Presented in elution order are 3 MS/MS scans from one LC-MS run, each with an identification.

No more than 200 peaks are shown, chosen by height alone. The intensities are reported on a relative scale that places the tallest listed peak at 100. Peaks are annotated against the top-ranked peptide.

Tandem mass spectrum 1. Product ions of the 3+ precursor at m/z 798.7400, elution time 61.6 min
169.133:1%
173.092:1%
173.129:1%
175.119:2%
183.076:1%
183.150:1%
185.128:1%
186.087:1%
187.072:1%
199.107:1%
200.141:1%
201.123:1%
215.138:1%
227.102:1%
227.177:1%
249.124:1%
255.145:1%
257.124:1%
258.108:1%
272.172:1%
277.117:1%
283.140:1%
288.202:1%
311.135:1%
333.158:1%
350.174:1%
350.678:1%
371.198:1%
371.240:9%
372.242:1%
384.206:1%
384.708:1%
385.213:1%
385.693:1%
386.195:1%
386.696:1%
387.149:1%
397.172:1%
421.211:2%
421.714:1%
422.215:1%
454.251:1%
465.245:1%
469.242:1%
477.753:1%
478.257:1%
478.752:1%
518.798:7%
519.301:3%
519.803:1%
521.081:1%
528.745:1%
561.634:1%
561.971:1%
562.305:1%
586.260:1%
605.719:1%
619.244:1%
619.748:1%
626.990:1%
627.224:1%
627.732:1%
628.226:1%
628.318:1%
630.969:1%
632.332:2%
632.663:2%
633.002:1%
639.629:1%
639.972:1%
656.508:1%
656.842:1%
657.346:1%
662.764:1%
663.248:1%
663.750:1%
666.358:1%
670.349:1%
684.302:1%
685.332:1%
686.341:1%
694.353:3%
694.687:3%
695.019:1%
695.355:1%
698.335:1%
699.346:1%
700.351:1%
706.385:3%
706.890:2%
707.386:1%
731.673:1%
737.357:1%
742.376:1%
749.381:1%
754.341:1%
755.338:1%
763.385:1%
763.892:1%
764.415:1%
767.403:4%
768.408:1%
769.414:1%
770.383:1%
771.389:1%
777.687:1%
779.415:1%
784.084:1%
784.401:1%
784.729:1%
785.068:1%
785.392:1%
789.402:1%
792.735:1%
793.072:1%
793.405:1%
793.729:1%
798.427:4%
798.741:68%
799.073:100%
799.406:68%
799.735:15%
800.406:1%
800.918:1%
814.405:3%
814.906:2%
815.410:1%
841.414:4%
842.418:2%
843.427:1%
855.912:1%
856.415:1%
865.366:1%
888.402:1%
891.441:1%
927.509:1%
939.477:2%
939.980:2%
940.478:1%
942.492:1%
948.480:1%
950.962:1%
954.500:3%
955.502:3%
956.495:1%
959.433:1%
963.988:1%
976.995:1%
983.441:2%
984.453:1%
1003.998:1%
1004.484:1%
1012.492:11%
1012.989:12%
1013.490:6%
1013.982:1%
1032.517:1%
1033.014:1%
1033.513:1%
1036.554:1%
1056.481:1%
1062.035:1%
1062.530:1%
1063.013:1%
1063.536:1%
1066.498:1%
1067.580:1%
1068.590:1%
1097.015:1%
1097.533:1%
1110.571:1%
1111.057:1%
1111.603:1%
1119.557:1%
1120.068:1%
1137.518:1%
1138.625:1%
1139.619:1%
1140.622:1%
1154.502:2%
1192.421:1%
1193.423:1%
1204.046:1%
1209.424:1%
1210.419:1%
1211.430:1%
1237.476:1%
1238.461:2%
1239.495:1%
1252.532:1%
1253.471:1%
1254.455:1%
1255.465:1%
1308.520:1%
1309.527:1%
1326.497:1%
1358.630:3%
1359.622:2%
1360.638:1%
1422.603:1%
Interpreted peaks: {"175.119": "y1 +R", "272.172": "y2 +P", "371.240": "y3 +V", "670.349": "y6 +PSD", "767.403": "y7 +P", "384.206": "y7 2+", "518.798": "y9 2+ +LR", "656.842": "y11 2+ +FE", "706.385": "y12 2+ +V", "694.353": "y18 3+", "185.128": "b2 +AL", "371.198": "b4 +EG", "983.441": "b9", "1358.630": "b12 +VFE", "814.405": "b14 2+ +LR", "1012.492": "b18 2+", "1062.035": "b19 2+ +V", "255.145": "y2-NH3", "469.242": "y4-NH3", "749.381": "y7-H2O", "939.477": "y16-NH3 2+", "1003.998": "y17-NH3 2+", "1032.517": "y18-NH3 2+", "1097.015": "y19-NH3 2+", "792.735": "precursor-H2O 3+", "793.072": "precursor-NH3 3+", "798.741": "precursor 3+", "187.072": "int. EG", "199.107": "int. EP-CO", "227.102": "int. EP", "249.124": "int. FE-CO", "277.117": "int. FE", "397.172": "int. PPSD", "372.242": "y3 isotope", "384.708": "y7 2+ isotope", "385.213": "y7 2+ 2nd isotope", "519.301": "y9 2+ isotope", "519.803": "y9 2+ 2nd isotope", "657.346": "y11 2+ isotope", "694.687": "y18 3+ isotope", "695.019": "y18 3+ 2nd isotope", "695.355": "y18 3+ 3rd isotope", "706.890": "y12 2+ isotope", "707.386": "y12 2+ 2nd isotope", "768.408": "y7 isotope", "769.414": "y7 2nd isotope", "793.405": "precursor-NH3 3+ isotope", "799.073": "precursor 3+ isotope", "799.406": "precursor 3+ 2nd isotope", "799.735": "precursor 3+ 3rd isotope", "814.906": "b14 2+ isotope", "815.410": "b14 2+ 2nd isotope", "939.980": "y16-NH3 2+ isotope", "940.478": "y16-NH3 2+ 2nd isotope", "984.453": "b9 isotope", "1012.989": "b18 2+ isotope", "1013.490": "b18 2+ 2nd isotope", "1033.014": "y18-NH3 2+ isotope", "1033.513": "y18-NH3 2+ 2nd isotope", "1062.530": "b19 2+ isotope", "1359.622": "b12 isotope"}
Interpretation: ALEGEPDRDVFELRPPSDVPR
Posterior probability: 90%

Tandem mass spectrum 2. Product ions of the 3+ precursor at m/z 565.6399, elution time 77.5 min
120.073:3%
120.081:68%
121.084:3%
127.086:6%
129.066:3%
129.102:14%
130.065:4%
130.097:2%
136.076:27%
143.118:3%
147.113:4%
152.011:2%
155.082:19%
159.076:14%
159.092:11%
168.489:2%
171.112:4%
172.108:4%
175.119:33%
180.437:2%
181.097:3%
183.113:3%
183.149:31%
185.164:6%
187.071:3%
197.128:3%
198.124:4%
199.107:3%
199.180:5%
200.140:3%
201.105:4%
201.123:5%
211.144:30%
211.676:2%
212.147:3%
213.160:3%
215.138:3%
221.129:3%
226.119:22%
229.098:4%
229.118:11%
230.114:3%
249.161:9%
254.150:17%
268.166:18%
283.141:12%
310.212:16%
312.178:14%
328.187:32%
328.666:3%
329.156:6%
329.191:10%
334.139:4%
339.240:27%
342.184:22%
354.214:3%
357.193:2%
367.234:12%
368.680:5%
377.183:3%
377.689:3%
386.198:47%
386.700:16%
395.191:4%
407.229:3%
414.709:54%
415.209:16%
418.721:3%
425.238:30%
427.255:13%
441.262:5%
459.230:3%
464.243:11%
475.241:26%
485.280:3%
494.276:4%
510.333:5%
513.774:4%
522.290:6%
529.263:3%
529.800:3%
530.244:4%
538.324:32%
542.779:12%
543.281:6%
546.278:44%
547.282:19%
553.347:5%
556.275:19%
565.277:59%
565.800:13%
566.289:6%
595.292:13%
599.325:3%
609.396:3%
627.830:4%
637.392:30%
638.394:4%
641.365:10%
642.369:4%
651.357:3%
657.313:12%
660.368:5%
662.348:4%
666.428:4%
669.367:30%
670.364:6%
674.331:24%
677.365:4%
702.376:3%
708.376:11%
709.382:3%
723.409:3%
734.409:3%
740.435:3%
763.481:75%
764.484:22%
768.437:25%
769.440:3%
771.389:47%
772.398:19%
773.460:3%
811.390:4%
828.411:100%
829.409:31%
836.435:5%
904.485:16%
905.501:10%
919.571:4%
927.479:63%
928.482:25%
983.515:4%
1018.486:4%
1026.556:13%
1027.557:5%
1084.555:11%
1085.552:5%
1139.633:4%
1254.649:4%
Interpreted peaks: {"175.119": "y1 +R", "312.178": "y2 +H", "475.241": "y3 +Y", "546.278": "y4 +A", "674.331": "y5 +Q", "771.389": "y6 +P", "386.198": "y6 2+", "828.411": "y7 +G", "414.709": "y7 2+", "927.479": "y8 +V", "464.243": "y8 2+", "1026.556": "y9 +V", "513.774": "y9 2+", "1139.633": "y10 +L", "1254.649": "y11 +D", "627.830": "y11 2+", "677.365": "y12 2+ +V", "229.098": "b2 +MP", "342.184": "b3 +I", "556.275": "b5 +VD", "669.367": "b6 +L", "768.437": "b7 +V", "657.313": "y5-NH3", "329.156": "y5-NH3 2+", "377.689": "y6-NH3 2+", "811.390": "y7-NH3", "651.357": "b6-H2O", "201.105": "a2", "641.365": "a6", "740.435": "a7", "127.086": "int. GP-CO", "155.082": "int. GP", "183.149": "int. PI-CO", "185.164": "int. IV-CO", "198.124": "int. PQ-CO", "201.123": "int. DL-CO", "211.144": "int. PI", "213.160": "int. IV", "226.119": "int. PQ", "229.118": "int. DL", "254.150": "int. VGP", "283.141": "int. GPQ", "310.212": "int. PIV", "328.187": "int. IVD", "425.238": "int. PIVD", "427.255": "int. VDLV", "538.324": "int. PIVDL", "637.392": "int. PIVDLV", "136.076": "imm Y", "212.147": "int. PI isotope", "329.191": "int. IVD isotope", "386.700": "y6 2+ isotope", "415.209": "y7 2+ isotope", "547.282": "y4 isotope", "638.394": "int. PIVDLV isotope", "642.369": "a6 isotope", "769.440": "b7 isotope", "772.398": "y6 isotope", "829.409": "y7 isotope", "928.482": "y8 isotope", "1027.557": "y9 isotope"}
Interpretation: MPIVDLVVGPQAYHR
Posterior probability: 99%

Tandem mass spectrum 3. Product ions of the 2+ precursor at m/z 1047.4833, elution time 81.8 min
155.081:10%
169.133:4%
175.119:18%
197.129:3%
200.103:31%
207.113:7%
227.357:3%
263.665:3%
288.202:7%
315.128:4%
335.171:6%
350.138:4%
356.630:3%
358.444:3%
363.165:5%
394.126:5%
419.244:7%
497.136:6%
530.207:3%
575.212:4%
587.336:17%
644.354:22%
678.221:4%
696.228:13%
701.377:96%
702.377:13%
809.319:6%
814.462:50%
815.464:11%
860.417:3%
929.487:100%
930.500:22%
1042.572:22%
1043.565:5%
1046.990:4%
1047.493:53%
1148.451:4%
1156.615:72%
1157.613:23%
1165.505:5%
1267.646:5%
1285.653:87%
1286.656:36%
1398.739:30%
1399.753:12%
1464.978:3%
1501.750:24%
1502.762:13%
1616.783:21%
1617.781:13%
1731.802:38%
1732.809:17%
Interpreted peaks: {"175.119": "y1 +R", "288.202": "y2 +I", "419.244": "y3 +M", "587.336": "y5 +PA", "644.354": "y6 +G", "701.377": "y7 +G", "814.462": "y8 +I", "929.487": "y9 +D", "1042.572": "y10 +I", "1156.615": "y11 +N", "1285.653": "y12 +E", "1398.739": "y13 +I", "1501.750": "y14 +C", "1616.783": "y15 +D", "1731.802": "y16 +D", "200.103": "b3 +GAA", "363.165": "b4 +Y", "696.228": "b7 +DDC", "809.319": "b8 +I", "1267.646": "y12-H2O", "575.212": "b6-H2O", "678.221": "b7-H2O", "1148.451": "b11-NH3", "335.171": "a4", "155.081": "int. GP", "394.126": "int. YDD", "497.136": "int. YDDC", "702.377": "y7 isotope", "815.464": "y8 isotope", "1157.613": "y11 isotope", "1286.656": "y12 isotope", "1399.753": "y13 isotope", "1502.762": "y14 isotope", "1617.781": "y15 isotope", "1732.809": "y16 isotope"}
Interpretation: GAAYDDCIENIDIGGPAMIR
Posterior probability: 90%

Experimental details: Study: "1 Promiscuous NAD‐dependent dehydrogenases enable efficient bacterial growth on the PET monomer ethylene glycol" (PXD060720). organism=Paracoccus denitrificans SD1. The study asks which enzymes let Paracoccus denitrificans grow on the PET monomer ethylene glycol. Label-free whole-cell proteomics compared cells grown on ethylene glycol with cells grown on glyoxylate, and also profiled laboratory-evolved strains grown on ethylene glycol. Digestion protease: trypsin. Acquired on Orbitrap Exploris 480 with HCD.